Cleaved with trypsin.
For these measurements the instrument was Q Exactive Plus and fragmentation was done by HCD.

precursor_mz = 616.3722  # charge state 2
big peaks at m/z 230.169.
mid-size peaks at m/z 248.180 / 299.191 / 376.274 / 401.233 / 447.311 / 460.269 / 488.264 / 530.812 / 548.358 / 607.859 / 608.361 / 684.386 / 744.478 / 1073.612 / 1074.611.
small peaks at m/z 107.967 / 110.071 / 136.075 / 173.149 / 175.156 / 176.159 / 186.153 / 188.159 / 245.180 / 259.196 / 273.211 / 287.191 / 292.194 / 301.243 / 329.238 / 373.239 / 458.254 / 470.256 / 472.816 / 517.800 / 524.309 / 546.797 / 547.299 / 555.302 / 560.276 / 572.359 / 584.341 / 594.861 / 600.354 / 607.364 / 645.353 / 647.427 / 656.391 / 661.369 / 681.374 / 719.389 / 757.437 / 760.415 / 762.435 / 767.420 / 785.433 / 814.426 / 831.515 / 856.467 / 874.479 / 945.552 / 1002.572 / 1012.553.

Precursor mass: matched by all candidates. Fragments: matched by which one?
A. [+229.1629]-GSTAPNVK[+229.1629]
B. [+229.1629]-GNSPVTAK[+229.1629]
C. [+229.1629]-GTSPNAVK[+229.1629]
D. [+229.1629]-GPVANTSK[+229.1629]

B ([+229.1629]-GNSPVTAK[+229.1629]). For the b and y ions, the match counts are 4 for A, 13 for B, 4 for C and 4 for D.

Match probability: 99%
Ion assignments: 376.27: y1, 447.31: y2, 548.36: y3, 647.43: y4, 744.48: y5, 831.52: y6, 945.55: y7, 287.19: b1, 401.23: b2, 488.26: b3, 684.39: b5, 785.43: b6, 856.47: b7, 470.26: b3-H2O, 767.42: b6-H2O, 259.20: a1, 373.24: a2, 460.27: a3, 656.39: a5, 757.44: a6, 607.36: precursor-H2O^2, 607.86: precursor-NH3^2, 230.17: tag ion, 608.36: precursor-NH3^2 iso1